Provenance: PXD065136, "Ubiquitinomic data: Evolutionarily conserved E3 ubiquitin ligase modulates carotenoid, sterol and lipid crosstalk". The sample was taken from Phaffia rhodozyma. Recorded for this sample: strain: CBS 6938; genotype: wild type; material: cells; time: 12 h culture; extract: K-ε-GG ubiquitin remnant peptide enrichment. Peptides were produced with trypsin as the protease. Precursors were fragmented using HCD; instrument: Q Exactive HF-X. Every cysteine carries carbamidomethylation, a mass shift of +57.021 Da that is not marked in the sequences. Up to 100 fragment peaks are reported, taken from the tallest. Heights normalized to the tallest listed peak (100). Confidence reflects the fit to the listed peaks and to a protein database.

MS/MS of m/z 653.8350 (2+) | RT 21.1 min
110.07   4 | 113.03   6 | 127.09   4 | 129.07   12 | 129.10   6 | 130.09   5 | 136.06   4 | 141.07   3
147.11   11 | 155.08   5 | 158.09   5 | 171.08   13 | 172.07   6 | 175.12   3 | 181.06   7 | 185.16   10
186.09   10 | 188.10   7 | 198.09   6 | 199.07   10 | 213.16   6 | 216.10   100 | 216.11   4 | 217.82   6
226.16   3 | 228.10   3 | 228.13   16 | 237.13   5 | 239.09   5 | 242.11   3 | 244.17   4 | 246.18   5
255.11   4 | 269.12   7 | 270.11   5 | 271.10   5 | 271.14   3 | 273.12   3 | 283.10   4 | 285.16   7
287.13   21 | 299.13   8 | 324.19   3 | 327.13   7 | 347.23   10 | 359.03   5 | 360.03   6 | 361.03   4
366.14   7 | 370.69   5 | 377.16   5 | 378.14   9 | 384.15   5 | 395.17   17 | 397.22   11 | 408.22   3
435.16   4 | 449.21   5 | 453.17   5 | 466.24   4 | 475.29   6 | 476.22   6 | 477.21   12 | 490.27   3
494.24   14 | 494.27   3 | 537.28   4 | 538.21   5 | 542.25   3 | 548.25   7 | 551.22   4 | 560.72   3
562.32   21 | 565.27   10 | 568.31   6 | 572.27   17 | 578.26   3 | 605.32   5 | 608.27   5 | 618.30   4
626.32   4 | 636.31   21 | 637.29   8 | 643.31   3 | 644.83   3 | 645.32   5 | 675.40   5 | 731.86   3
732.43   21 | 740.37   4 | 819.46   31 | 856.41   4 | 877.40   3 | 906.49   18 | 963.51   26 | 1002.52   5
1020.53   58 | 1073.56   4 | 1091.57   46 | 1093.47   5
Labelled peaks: 129.07 (AG internal) | 129.10 (y1-H2O) | 130.09 (y1-NH3) | 147.11 (y1) | 158.09 (NA-CO internal) | 186.09 (NA internal) | 188.10 (a2) | 198.09 (b2-H2O) | 199.07 (b2-NH3) | 216.10 (b2) | 246.18 (y2) | 269.12 (b3-H2O) | 270.11 (b3-NH3) | 273.12 (AGGS internal) | 287.13 (b3) | 327.13 (b4-NH3) | 347.23 (y3) | 384.15 (b5-NH3) | 475.29 (y4) | 537.28 (y12-H2O++) | 562.32 (y5) | 644.83 (precursor-H2O++) | 645.32 (precursor-NH3++) | 675.40 (y6) | 732.43 (y7) | 819.46 (y8) | 906.49 (y9) | 963.51 (y10) | 1002.52 (y11-H2O) | 1020.53 (y11) | 1073.56 (y12-H2O) | 1091.57 (y12)
Proposed peptide: TNAGGSSGLSQTVK [99%]
Chemical formula: C52H91N17O22
Mass error: +2.3 ppm
Intensity explained: 55%
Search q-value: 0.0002
Protein: Pal1 cell morphology (A0A0F7SGK9)
Position in protein: 330-343
Species: Phaffia rhodozyma
Measured neutral mass: 1305.655 Da
Stretches of unproven order: T1-N2